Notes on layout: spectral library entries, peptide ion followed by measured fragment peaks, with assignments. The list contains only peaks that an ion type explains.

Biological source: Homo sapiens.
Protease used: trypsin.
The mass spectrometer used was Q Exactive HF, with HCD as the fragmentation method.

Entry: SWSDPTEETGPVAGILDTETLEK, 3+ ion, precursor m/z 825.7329
[102.056, 18] imm(E)
[129.103, 27] y1-H2O
[130.066, 18] y2-NH3²⁺
[130.087, 15] y1-NH3
[147.113, 37] y1
[159.092, 22] imm(W)
[242.151, 14] int(AGI)
[246.125, 49] a2
[258.146, 11] y2-H2O
[274.120, 66] b2
[276.157, 12] y2
[389.240, 13] y3
[457.194, 16] int(PTEE)
[458.170, 9] b4-H2O
[476.180, 18] b4
[490.291, 20] y4
[720.384, 30] y6
[785.313, 12] b7-H2O
[803.324, 12] b7
[835.409, 83] y7
[930.493, 11] y8-H2O
[948.492, 100] y8
[1072.423, 16] b10-H2O
[1090.430, 24] b10
[1118.599, 75] y10
[1189.638, 35] y11
[1414.603, 17] b14
Est. probability: 99%

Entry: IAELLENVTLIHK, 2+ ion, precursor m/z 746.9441
[102.056, 25] imm(E)
[110.072, 83] imm(H)
[129.103, 82] y1-H2O
[130.087, 46] y1-NH3
[147.114, 84] y1
[157.134, 55] a2
[185.129, 100] b2
[266.162, 20] y2-H2O
[284.172, 41] y2
[314.172, 97] b3
[397.259, 17] y3
[427.258, 38] b4
[470.263, 18] int(LLEN)
[611.397, 25] y5
[710.457, 13] y6
[824.504, 32] y7
[953.550, 62] y8
[1066.631, 45] y9
[1179.702, 20] y10
Est. probability: 99%